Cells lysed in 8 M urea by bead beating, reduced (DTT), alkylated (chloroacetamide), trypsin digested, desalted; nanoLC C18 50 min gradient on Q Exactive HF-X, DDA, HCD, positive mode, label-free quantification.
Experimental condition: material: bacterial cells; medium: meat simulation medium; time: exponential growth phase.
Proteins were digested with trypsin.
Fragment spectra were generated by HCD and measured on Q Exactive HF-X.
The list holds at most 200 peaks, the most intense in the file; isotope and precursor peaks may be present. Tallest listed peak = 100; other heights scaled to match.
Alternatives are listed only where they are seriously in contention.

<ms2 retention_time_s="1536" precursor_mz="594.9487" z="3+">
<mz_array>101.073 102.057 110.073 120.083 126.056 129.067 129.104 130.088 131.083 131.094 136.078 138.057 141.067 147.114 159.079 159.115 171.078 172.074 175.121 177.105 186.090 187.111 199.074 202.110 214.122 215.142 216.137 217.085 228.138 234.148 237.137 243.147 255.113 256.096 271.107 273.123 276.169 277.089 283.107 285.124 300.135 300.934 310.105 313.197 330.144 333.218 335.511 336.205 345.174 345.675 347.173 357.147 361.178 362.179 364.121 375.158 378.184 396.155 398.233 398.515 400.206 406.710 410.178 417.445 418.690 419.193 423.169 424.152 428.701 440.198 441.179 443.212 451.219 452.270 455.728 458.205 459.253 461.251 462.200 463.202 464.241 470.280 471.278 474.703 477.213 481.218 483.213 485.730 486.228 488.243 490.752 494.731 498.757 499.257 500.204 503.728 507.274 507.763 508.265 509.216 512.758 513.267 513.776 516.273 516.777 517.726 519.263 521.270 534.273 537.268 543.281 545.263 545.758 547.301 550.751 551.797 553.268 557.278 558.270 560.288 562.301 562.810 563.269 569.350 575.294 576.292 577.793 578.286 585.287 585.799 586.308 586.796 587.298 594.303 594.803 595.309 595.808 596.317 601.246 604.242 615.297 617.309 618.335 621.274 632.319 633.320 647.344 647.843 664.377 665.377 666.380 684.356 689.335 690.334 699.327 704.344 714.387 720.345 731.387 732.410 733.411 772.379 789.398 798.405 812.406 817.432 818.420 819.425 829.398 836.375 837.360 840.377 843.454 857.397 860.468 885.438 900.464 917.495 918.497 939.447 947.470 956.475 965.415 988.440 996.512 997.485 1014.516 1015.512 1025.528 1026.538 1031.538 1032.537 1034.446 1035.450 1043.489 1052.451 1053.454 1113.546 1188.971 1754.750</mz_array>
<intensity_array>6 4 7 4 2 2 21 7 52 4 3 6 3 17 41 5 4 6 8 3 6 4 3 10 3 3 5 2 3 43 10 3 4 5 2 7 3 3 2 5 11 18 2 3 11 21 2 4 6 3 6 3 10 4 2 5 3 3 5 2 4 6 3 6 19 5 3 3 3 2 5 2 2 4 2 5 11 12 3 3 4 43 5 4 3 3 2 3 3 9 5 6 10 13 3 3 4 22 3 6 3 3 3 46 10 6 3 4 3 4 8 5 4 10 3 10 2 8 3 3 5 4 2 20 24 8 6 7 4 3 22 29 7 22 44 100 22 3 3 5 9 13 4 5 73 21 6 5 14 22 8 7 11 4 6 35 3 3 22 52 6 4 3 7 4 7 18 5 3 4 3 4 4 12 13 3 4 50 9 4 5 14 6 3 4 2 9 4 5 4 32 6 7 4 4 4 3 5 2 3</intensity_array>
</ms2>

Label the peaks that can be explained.
175.121 = y_1, 276.169 = y_2, 461.251 = y_4, 632.319 = y_6, 731.387 = y_7, 818.420 = y_8, 947.470 = y_9, 575.294 = b_5, 689.335 = b_6, 345.174 = b_6^2+, 836.375 = b_7, 418.690 = b_7^2+, 965.415 = b_8, 483.213 = b_8^2+, 1052.451 = b_9, 615.297 = y_6-NH3, 557.278 = b_5-H2O, 558.270 = b_5-NH3, 772.379 = b_7-CH4SO, 410.178 = b_7-NH3^2+, 474.703 = b_8-NH3^2+, 1034.446 = b_9-H2O, 517.726 = b_9-H2O^2+, 547.301 = a_5, 101.073 = Q immonium, 102.057 = E immonium, 345.675 = b_6^2+ M+1, 419.193 = b_7^2+ M+1, 633.320 = y_6 M+1, 690.334 = b_6 M+1, 819.425 = y_8 M+1, 1035.450 = b_9-H2O M+1, 1053.454 = b_9 M+1

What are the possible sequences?
KGEM[Oxidation]INM[Oxidation]ESVGNGQTR, 0.99
Likely also present: SANGQYVHVSK, charge 2, m/z 595.31; its peaks: 147.114 = y_1, 159.079 = b_2, 234.148 = y_2, 273.123 = b_3, 330.144 = b_4, 333.218 = y_3, 458.205 = b_5, 470.280 = y_4, 569.350 = y_5, 621.274 = b_6, 732.410 = y_6, 857.397 = b_8, 860.468 = y_7, 917.495 = y_8, 956.475 = b_9, 1031.538 = y_9